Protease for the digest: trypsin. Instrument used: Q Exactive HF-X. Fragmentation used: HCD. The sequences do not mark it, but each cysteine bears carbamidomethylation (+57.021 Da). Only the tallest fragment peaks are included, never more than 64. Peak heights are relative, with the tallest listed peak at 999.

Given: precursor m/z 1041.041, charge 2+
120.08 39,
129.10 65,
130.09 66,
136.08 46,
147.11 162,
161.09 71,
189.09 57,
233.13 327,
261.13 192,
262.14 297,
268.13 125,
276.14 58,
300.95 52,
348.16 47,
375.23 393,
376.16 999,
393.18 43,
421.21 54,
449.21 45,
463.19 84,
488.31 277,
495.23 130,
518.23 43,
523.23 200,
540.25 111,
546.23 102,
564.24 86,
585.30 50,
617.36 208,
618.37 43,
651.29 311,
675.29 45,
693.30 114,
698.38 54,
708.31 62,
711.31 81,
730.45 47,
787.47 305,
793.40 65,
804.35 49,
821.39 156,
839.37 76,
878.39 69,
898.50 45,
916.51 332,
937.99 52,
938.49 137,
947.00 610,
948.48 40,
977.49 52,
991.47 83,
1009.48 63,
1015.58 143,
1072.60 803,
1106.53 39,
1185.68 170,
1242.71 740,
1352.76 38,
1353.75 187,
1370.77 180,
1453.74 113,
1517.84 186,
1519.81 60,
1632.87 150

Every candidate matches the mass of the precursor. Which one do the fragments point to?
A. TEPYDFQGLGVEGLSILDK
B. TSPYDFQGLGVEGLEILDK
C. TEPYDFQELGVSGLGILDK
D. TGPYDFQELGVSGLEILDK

Option B, TSPYDFQGLGVEGLEILDK. For the b and y ions, the match counts are 4 for A, 22 for B, 4 for C and 7 for D.

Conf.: very strong
What each peak is: 120.08 is imm F, 129.10 is y1-H2O, 130.09 is y1-NH3, 136.08 is imm Y, 147.11 is y1, 161.09 is a2, 189.09 is b2, 233.13 is internal-PY-CO, 261.13 is internal-PY, 262.14 is y2, 268.13 is b3-H2O, 276.14 is internal-FQ, 348.16 is internal-SPY, 375.23 is y3, 376.16 is internal-PYD, 421.21 is a4, 449.21 is b4, 463.19 is internal-SPYD, 488.31 is y4, 523.23 is internal-PYDF, 546.23 is b5-H2O, 564.24 is b5, 617.36 is y5, 651.29 is internal-PYDFQ, 693.30 is b6-H2O, 708.31 is internal-PYDFQG, 711.31 is b6, 730.45 is y6, 787.47 is y7, 839.37 is b7, 898.50 is y8-H2O, 916.51 is y8, 937.99 is y17-H2O²⁺, 938.49 is y17-NH3²⁺, 947.00 is y17²⁺, 991.47 is b9-H2O, 1009.48 is b9, 1015.58 is y9, 1072.60 is y10, 1185.68 is y11, 1242.71 is y12, 1352.76 is y13-H2O, 1353.75 is y13-NH3, 1370.77 is y13, 1517.84 is y14, 1632.87 is y15